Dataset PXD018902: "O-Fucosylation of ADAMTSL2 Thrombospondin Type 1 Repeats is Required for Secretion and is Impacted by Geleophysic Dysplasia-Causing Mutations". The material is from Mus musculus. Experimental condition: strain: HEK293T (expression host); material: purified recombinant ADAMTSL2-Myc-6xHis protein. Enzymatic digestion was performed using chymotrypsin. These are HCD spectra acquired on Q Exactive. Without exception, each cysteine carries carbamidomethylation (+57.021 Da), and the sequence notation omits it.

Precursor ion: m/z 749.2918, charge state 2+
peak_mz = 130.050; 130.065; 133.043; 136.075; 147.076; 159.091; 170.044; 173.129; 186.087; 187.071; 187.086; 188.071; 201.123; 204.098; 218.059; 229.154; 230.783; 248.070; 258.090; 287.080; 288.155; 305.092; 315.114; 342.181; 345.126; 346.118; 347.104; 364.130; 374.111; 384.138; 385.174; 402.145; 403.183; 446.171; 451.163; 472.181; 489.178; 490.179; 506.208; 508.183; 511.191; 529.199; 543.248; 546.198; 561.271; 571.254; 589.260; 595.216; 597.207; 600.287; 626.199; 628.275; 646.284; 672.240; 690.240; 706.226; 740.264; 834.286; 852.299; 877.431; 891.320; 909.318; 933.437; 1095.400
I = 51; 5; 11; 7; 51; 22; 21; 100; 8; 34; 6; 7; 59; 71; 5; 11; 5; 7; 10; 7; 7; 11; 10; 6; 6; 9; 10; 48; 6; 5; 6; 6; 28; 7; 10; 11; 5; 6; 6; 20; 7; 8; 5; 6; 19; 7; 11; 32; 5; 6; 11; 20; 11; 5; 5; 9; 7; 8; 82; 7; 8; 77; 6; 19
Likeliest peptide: TVSDWGPCSGSCGQ
Assignment confidence: secure
Modified residues: only the fixed ones
Precursor error: +2.0 ppm
Protein: ADAMTS-like protein 2 (Adamtsl2, Q7TSK7)
Assignments: 130.050 (y1-17), 133.043 (imm C(cam)), 147.076 (y1), 159.091 (imm W), 173.129 (a2), 186.087 (y2-18), 187.071 (y2-17), 201.123 (b2), 204.098 (y2), 218.059 (int CG), 248.070 (int CS), 258.090 (int PC), 287.080 (int CSG-18), 288.155 (b3), 305.092 (int CSG), 315.114 (int GPC), 345.126 (int PCS), 346.118 (y3-18), 347.104 (y3-17), 364.130 (y3), 385.174 (b4-18), 402.145 (int GPCS), 403.183 (b4), 446.171 (int SDWG), 451.163 (y4), 489.178 (int PCSGS), 508.183 (y5), 561.271 (a5), 571.254 (b5-18), 589.260 (b5), 595.216 (y6), 628.275 (b6-18), 646.284 (b6), 834.286 (y8-18), 852.299 (y8), 909.318 (y9), 1095.400 (y10)